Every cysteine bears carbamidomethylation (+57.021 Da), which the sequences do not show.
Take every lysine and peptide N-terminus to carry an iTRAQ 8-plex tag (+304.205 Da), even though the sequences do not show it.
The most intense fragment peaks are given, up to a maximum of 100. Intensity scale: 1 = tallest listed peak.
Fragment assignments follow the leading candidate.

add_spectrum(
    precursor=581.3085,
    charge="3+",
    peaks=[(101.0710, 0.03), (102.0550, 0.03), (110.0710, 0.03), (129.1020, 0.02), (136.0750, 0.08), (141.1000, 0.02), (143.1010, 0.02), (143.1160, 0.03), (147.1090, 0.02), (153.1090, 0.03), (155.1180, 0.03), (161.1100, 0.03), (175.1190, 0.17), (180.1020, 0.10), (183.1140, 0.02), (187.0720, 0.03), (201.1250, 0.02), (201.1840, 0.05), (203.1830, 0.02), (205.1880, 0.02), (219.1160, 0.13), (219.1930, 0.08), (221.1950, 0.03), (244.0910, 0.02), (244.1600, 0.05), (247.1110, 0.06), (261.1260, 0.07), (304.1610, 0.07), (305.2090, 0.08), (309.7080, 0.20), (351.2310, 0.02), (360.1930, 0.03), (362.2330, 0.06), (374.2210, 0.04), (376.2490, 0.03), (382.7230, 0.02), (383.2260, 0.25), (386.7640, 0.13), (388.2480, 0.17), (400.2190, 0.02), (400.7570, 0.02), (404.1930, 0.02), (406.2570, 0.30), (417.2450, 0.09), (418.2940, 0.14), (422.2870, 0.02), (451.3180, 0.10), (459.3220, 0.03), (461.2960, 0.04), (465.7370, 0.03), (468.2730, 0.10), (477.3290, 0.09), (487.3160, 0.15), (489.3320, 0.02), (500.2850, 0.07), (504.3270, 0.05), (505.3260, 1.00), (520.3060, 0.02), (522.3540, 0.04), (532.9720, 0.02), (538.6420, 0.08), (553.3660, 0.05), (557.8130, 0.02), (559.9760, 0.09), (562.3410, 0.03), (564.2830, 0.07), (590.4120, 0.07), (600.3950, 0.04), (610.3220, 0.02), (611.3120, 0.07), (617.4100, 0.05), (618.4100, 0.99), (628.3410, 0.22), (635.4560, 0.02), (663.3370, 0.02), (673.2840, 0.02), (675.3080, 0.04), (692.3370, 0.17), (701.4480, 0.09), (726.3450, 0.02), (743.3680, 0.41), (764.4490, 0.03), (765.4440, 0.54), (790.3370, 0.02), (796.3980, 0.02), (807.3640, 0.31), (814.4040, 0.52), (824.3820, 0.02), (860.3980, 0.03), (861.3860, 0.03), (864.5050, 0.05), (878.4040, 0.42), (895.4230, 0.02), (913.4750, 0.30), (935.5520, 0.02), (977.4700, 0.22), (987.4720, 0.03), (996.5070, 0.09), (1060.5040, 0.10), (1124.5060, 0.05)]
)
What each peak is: 175.1190 is y1 | 304.1610 is y2 | 417.2450 is y3 | 564.2830 is y4 | 692.3370 is y5 | 807.3640 is y6 | 404.1930 is y6^2+ | 878.4040 is y7 | 977.4700 is y8 | 1124.5060 is y9 | 406.2570 is b1 | 505.3260 is b2 | 618.4100 is b3 | 765.4440 is b4 | 864.5050 is b5 | 935.5520 is b6 | 400.2190 is y3-NH3 | 500.2850 is y4-CH4SO | 628.3410 is y5-CH4SO | 675.3080 is y5-NH3 | 743.3680 is y6-CH4SO | 790.3370 is y6-NH3 | 814.4040 is y7-CH4SO | 860.3980 is y7-H2O | 861.3860 is y7-NH3 | 913.4750 is y8-CH4SO | 1060.5040 is y9-CH4SO | 487.3160 is b2-H2O | 600.3950 is b3-H2O | 701.4480 is b4-CH4SO | 477.3290 is a2 | 590.4120 is a3 | 559.9760 is p-CH4SO^3+ | 187.0720 is int(AD) | 219.1160 is int(M[+15.9949]V-CO) | 244.0910 is int(DQ) | 247.1110 is int(M[+15.9949]V) | 261.1260 is int(LM[+15.9949]) | 360.1930 is int(VLM[+15.9949]) | 101.0710 is Q immonium | 102.0550 is E immonium
First choice: TVLM[+15.9949]VADQM[+15.9949]LER (prob. 99%)
Modifications: oxidation on M4 and oxidation on M9; Mass error: -1.2 ppm; Order not fixed by the main ion series: none

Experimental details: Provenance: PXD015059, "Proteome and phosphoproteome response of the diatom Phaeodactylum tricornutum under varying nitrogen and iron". Sample source (organism): Phaeodactylum tricornutum. Sample details: material: cells. Proteins were subjected to digestion with trypsin. Instrument: LTQ Orbitrap Velos.